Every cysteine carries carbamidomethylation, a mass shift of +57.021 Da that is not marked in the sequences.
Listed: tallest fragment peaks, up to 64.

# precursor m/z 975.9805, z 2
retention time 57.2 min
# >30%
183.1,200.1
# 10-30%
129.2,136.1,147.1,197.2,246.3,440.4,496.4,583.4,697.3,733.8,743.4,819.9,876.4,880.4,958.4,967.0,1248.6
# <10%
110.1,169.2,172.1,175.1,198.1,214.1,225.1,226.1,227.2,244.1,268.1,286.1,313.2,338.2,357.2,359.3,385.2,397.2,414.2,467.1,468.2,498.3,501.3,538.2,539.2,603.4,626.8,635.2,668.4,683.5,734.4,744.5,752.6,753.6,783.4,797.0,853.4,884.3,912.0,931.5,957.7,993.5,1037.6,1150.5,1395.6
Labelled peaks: y1 (147.1) | y2 (246.3) | y3 (359.3) | y4 (496.4) | y5 (583.4) | y6 (743.4) | y7 (880.4) | y8 (993.5) | y11 (1248.6) | y12 (1395.6) | y15++ (819.9) | y16++ (876.4) | b2 (200.1) | b3 (313.2) | b10 (958.4) | b15++ (797.0) | b16++ (853.4) | y1-H2O (129.2) | y17-H2O++ (931.5) | b2-NH3 (183.1) | b5-H2O (467.1) | b5-NH3 (468.2) | b6-H2O (538.2) | b6-NH3 (539.2) | b8-NH3 (783.4) | a2 (172.1) | p-H2O++ (967.0) | imm. H (110.1) | y6 M+1 (744.5)
Leading candidate: AQLGDAFN[Ammonia-loss]GTIHCSHIVK
Probability: 70%

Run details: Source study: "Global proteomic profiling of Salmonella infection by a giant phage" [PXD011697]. This sample is of Salmonella phage SPN3US origin. Protein cleavage by trypsin. The instrument in this experiment was Orbitrap Fusion Lumos. Expect fragment mass errors of up to 0.5 m/z.